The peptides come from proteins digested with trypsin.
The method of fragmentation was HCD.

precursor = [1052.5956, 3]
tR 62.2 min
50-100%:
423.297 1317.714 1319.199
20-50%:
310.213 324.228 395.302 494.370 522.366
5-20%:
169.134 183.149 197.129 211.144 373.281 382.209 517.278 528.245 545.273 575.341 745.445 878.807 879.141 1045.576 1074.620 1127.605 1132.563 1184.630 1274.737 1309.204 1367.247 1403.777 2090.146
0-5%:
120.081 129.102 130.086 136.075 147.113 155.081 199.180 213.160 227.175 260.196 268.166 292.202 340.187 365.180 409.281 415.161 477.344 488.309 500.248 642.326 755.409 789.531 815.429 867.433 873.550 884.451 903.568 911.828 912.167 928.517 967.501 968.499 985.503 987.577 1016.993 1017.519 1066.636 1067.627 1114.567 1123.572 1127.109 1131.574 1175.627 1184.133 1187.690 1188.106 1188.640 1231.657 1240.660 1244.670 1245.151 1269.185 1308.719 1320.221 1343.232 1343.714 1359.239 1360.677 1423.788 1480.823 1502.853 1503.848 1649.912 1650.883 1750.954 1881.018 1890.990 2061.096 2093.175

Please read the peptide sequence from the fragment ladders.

For the precursor at m/z 1052.5956 in charge state 3+, the neutral mass is 3154.765 Da.

y ladder, starting at 19.018 for water plus a proton, read from the C-terminus:
y1 147.113: +128.095 = K
y2 260.196: +113.083 = L/I
y3 373.281: +113.085 = L/I
y4 488.309: +115.028 = D
y5 575.341: +87.032 = S
y7 745.445: +170.104 = a gap consistent with A + V, or G + L/I
y8 873.550: +128.105 = K
y9 987.577: +114.027 = N
y10 1074.620: +87.043 = S
y11 1187.690: +113.070 = L/I
y12 1274.737: +87.047 = S
y13 1403.777: +129.040 = E
y14 1502.853: +99.076 = V
y15 1649.912: +147.059 = F
y16 1750.954: +101.042 = T
y 2090.146: +339.192 = residues not identified by this step
Beyond the last y ion, up to the whole peptide (MH+): 1065.63 = residues not identified by this step

Take a proton (1.007) as the start and read the b series from the N-terminus:
b2 197.129: +196.122 = a gap consistent with P + V
b3 310.213: +113.084 = L/I
b4 423.297: +113.084 = L/I
b5 522.366: +99.069 = V
b 789.531: +267.165 = residues not identified by this step
b 903.568: +114.037 = N
b 1066.636: +163.068 = Y

The steps fix (196.122 Da)LLV(267.165 Da)NY(339.192 Da)TFVESLSNK(170.104 Da)SDLLK, where a mass stands for residues that they leave open. L is written for L/I.

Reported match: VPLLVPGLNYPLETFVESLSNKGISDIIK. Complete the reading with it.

196.122: VP, 196.121 by calculation
267.165: PGL, 267.158 by calculation
339.192: PLE, 339.179 by calculation
170.104: GI, 170.106 by calculation
Its calculated mass is 3154.753 Da, and the precursor gives 3154.765.

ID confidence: very strong, 99%
Peaks accounted for:
mz,ion
120.08,imm F
129.10,y1-H2O
130.09,y1-NH3
136.08,imm Y
147.11,y1
155.08,internal PG
169.13,a2
183.15,internal PL-CO
197.13,b2
199.18,internal LL-CO
211.14,internal PL
213.16,internal LV
227.18,internal LL
260.20,y2
268.17,internal PGL
292.20,b3-H2O
310.21,b3
324.23,internal PLL
340.19,internal PLE
373.28,y3
382.21,internal PGLN
395.30,a4
423.30,b4
488.31,y4
494.37,a5
522.37,b5
545.27,internal PGLNY
575.34,y5
642.33,internal PGLNYP
745.45,y7
789.53,b8
873.55,y8
903.57,b9
987.58,y9
1045.58,y19 2+
1066.64,b10
1074.62,y10
1127.11,y20 2+
1127.61,y20 2+ 13C
1175.63,y21-NH3 2+
1184.13,y21 2+
1184.63,y21 2+ 13C
1187.69,y11
1231.66,y22-H2O 2+
1240.66,y22 2+
1269.19,y23 2+
1274.74,y12
1308.72,y24-H2O 2+
1309.20,y24-NH3 2+
1317.71,y24 2+
1367.25,y25 2+
1403.78,y13
1423.79,y26 2+
1502.85,y14
1503.85,y14 13C
1649.91,y15
1750.95,y16
2090.15,y19